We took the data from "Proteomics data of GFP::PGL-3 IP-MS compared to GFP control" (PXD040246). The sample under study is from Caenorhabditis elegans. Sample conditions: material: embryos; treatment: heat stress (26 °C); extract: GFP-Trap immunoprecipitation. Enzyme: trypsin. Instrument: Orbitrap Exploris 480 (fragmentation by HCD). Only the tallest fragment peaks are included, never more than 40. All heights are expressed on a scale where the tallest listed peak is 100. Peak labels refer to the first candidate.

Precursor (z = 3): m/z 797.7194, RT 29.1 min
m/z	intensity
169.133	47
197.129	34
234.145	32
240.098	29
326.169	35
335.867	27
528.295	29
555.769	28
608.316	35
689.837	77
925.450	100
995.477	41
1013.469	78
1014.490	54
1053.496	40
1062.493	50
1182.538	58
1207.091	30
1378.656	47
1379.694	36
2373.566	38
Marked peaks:
  234.145 y2 +SK
  608.316 y6
  925.450 y9 +ETS
  1053.496 y10 +Q
  1182.538 y11 +E
  1378.656 y13 +PV
  689.837 y13 2+
  1013.469 b9
  555.769 b10 2+ +P
  326.169 b3-NH3
  995.477 b9-H2O
  169.133 int PV-CO
  197.129 int PV
What it could be:
* DVKDEPISEPVEQETSSSSISK, probability 0.90
Formula: C99H163N25O43; Mass error: +1.1 ppm; Share of listed intensity explained: 69%; Bonds covered: 7 of 21; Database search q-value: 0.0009; From protein: C2H2-type domain-containing protein (CELE_D2030.7, P90792); Residues: 240-261; Precursor neutral mass: 2390.136 Da; Order not fixed by the main ion series: D1-E9, E14-S16, S17-I20, S21-K22